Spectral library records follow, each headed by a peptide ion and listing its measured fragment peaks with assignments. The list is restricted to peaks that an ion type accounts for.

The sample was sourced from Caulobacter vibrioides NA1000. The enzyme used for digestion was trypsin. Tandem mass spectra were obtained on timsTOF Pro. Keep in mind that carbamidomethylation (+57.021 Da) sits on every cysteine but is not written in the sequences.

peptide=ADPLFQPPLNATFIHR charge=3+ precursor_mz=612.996
284.123 Th, 5 [b3]
312.175 Th, 4 [y2]
397.209 Th, 4 [b4]
422.243 Th, 2 [internal PPLN]
425.264 Th, 4 [y3]
486.272 Th, 13 [y8^2]
544.273 Th, 5 [b5]
572.332 Th, 8 [y4]
638.348 Th, 14 [y11-H2O^2]
672.341 Th, 7 [b6]
673.374 Th, 10 [y5]
720.900 Th, 1 [y12^2]
721.395 Th, 2 [y12^2 isotope]
744.416 Th, 7 [y6]
858.461 Th, 7 [y7]
961.522 Th, 1 [b9-H2O]
971.547 Th, 1 [y8]
1068.594 Th, 8 [y9]
1165.649 Th, 100 [y10]
1632.888 Th, 7 [y14-H2O]
1650.914 Th, 42 [y14]
1765.936 Th, 2 [y15]
Reliability: very strong

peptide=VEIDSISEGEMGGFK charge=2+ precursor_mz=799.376
201.122 Th, 5 [a2]
229.118 Th, 26 [b2]
294.181 Th, 3 [y2]
298.138 Th, 6 [internal IDS-H2O]
316.151 Th, 8 [internal IDS]
340.150 Th, 3 [internal EID-H2O]
342.204 Th, 12 [b3]
351.199 Th, 9 [y3]
358.160 Th, 6 [internal EID]
403.182 Th, 3 [internal DSIS]
408.226 Th, 17 [y4]
429.233 Th, 4 [a4]
439.220 Th, 3 [b4-H2O]
445.194 Th, 4 [internal EIDS]
457.230 Th, 23 [b4]
516.264 Th, 4 [a5]
526.253 Th, 23 [b5-H2O]
539.263 Th, 28 [y5]
544.261 Th, 24 [b5]
629.350 Th, 9 [a6]
639.335 Th, 21 [b6-H2O]
657.349 Th, 8 [b6]
668.307 Th, 9 [y6]
676.309 Th, 4 [y13-H2O^2]
676.812 Th, 5 [y13-NH3^2]
725.329 Th, 43 [y7]
744.376 Th, 3 [b7]
790.870 Th, 2 [precursor-NH3^2]
836.357 Th, 3 [y8-H2O]
854.370 Th, 29 [y8]
873.420 Th, 3 [b8]
923.390 Th, 5 [y9-H2O]
941.401 Th, 100 [y9]
1054.485 Th, 21 [y10]
1141.519 Th, 27 [y11]
1238.540 Th, 4 [y12-H2O]
1256.546 Th, 27 [y12]
1369.633 Th, 31 [y13]
1498.678 Th, 4 [y14]
Reliability: very strong

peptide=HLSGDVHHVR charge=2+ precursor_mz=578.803
223.153 Th, 20 [a2]
251.148 Th, 9 [b2]
411.242 Th, 9 [y3]
510.271 Th, 16 [y9^2]
548.312 Th, 24 [y4]
609.295 Th, 24 [b6]
647.376 Th, 17 [y5]
819.416 Th, 18 [y7]
906.455 Th, 100 [y8]
1019.533 Th, 32 [y9]
Reliability: very strong

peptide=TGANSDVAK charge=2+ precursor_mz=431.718
212.103 Th, 21 [b3-H2O]
218.147 Th, 31 [y2]
230.111 Th, 7 [b3]
243.108 Th, 14 [internal GAN]
299.097 Th, 16 [internal NSD-H2O]
317.110 Th, 15 [internal NSD]
414.228 Th, 15 [y4-H2O]
519.278 Th, 13 [y5]
616.293 Th, 23 [y6-NH3]
633.324 Th, 91 [y6]
704.359 Th, 65 [y7]
761.379 Th, 100 [y8]
Reliability: very strong

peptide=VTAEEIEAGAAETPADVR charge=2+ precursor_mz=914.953
254.147 Th, 6 [b3-H2O]
274.187 Th, 17 [y2]
302.132 Th, 5 [internal TAE]
330.128 Th, 11 [internal AEE]
373.209 Th, 6 [a4]
383.192 Th, 5 [b4-H2O]
389.213 Th, 6 [y3]
401.203 Th, 20 [b4]
431.178 Th, 22 [internal TAEE]
443.215 Th, 9 [internal AEEI]
502.251 Th, 7 [a5]
512.237 Th, 22 [b5-H2O]
530.246 Th, 53 [b5]
557.303 Th, 100 [y5]
625.317 Th, 15 [b6-H2O]
643.330 Th, 54 [b6]
658.352 Th, 75 [y6]
754.360 Th, 12 [b7-H2O]
772.373 Th, 41 [b7]
787.396 Th, 57 [y7]
825.399 Th, 14 [b8-H2O]
840.422 Th, 5 [y8-H2O]
843.410 Th, 38 [b8]
858.430 Th, 70 [y8]
900.432 Th, 19 [b9]
929.470 Th, 41 [y9]
943.472 Th, 5 [a10]
953.455 Th, 5 [b10-H2O]
971.469 Th, 32 [b10]
986.492 Th, 95 [y10]
1042.503 Th, 19 [b11]
1057.529 Th, 33 [y11]
1171.553 Th, 8 [b12]
1186.568 Th, 62 [y12]
1272.587 Th, 12 [b13]
1299.656 Th, 13 [y13]
1628.780 Th, 10 [y16]
1828.894 Th, 93 [precursor]
Reliability: very strong